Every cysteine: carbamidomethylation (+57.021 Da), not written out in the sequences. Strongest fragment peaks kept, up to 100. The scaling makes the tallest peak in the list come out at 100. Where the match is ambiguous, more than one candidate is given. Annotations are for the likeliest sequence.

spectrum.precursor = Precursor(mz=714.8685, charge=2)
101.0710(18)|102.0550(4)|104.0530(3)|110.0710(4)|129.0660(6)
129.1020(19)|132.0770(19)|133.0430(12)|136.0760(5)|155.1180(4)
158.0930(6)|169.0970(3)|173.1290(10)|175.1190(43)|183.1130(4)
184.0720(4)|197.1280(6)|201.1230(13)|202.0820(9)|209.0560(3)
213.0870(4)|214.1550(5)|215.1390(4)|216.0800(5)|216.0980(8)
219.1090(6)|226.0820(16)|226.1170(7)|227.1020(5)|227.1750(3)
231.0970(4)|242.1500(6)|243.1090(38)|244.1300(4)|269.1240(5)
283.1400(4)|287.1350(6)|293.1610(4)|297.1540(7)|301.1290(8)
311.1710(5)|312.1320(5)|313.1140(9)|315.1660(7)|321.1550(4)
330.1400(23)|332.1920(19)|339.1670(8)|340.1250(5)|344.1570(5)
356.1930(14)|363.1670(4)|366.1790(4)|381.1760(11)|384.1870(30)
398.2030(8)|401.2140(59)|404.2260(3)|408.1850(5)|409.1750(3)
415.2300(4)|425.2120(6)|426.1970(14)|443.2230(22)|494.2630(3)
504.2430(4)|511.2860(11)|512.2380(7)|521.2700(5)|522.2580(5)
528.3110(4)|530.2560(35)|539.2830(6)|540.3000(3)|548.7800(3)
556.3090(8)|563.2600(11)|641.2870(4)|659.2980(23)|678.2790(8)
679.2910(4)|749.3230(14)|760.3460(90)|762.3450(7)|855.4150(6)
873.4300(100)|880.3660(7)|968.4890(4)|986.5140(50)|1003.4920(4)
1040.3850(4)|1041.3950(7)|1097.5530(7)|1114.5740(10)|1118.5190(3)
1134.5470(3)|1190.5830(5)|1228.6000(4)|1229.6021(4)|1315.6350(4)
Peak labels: 175.1190 -> y1, 401.2140 -> y3, 530.2560 -> y4, 659.2980 -> y5, 760.3460 -> y6, 873.4300 -> y7, 986.5140 -> y8, 1114.5740 -> y9, 1315.6350 -> y11, 201.1230 -> b2, 315.1660 -> b3, 443.2230 -> b4, 556.3090 -> b5, 158.0930 -> y1-NH3, 287.1350 -> y2-NH3, 384.1870 -> y3-NH3, 641.2870 -> y5-H2O, 855.4150 -> y7-H2O, 1097.5530 -> y9-NH3, 548.7800 -> y9-H2O²⁺, 183.1130 -> b2-H2O, 297.1540 -> b3-H2O, 425.2120 -> b4-H2O, 426.1970 -> b4-NH3, 539.2830 -> b5-NH3, 173.1290 -> a2, 415.2300 -> a4, 528.3110 -> a5, 184.0720 -> int(SN-H2O), 197.1280 -> int(LT-H2O), 202.0820 -> int(SN), 213.0870 -> int(TE-H2O), 214.1550 -> int(QL-CO), 215.1390 -> int(LT), 227.1020 -> int(EP), 227.1750 -> int(LL), 231.0970 -> int(TE), 242.1500 -> int(QL), 243.1090 -> int(NQ), 312.1320 -> int(SNQ-H2O), 330.1400 -> int(SNQ), 356.1930 -> int(NQL), 101.0710 -> imm(Q), 102.0550 -> imm(E)
Call: LSNQLLTEEPER - 0.99
PTMs: none | Formula: C60H101N17O23 | Theoretical neutral mass: 1427.7256 Da | Share of listed intensity explained: 67% | Cleavages seen: 10 of 11 | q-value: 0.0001 | Protein's organism: Neurospora crassa | Observed mass: 1427.722 Da

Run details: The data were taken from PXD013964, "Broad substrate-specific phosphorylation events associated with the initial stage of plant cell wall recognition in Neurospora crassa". The biological material was derived from Neurospora crassa. Digestion: trypsin. Measured on Q Exactive.